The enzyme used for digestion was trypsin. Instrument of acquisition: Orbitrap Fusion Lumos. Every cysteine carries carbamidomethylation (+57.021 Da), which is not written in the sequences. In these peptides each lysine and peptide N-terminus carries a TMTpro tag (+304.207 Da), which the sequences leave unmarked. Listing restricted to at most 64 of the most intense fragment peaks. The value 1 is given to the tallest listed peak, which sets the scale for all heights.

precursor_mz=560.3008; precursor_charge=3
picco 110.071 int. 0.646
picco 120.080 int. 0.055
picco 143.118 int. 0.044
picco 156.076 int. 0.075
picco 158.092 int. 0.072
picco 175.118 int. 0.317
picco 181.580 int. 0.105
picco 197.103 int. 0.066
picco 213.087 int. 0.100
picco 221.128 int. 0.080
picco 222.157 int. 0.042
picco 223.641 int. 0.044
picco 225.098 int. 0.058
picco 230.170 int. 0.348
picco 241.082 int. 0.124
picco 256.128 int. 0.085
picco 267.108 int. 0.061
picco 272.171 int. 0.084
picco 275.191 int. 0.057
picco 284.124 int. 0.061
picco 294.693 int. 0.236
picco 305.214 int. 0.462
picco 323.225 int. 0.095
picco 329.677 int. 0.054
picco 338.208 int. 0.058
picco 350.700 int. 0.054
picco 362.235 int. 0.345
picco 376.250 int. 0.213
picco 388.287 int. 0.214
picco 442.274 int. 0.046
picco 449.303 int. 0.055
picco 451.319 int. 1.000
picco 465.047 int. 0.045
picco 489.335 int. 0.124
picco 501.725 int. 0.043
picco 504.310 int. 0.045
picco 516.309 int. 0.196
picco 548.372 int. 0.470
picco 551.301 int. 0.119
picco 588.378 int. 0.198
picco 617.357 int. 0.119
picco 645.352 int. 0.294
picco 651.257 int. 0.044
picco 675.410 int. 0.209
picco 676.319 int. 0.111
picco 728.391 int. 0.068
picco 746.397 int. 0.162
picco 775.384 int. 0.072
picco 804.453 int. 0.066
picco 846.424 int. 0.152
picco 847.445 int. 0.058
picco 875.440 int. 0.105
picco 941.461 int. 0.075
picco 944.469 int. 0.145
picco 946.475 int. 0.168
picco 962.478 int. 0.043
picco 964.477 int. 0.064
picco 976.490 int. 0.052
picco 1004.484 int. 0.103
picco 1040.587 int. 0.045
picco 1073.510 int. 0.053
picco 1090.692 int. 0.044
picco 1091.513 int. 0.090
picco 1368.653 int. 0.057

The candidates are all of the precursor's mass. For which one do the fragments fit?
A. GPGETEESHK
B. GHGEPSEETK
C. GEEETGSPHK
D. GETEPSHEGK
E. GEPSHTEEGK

A

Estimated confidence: 99%
Matched peaks:
110.071,imm H
197.103,internal-SH-CO
225.098,internal-SH
284.124,internal-PGE
294.693,y2^2
305.214,cleaved tag
338.208,y3^2
362.235,b1
451.319,y1
516.309,b3
588.378,y2
617.357,a4
645.352,b4
675.410,y3
728.391,b5-H2O
746.397,b5
804.453,y4
847.445,a6
875.440,b6
976.490,a7
1004.484,b7
1073.510,b8-H2O
1091.513,b8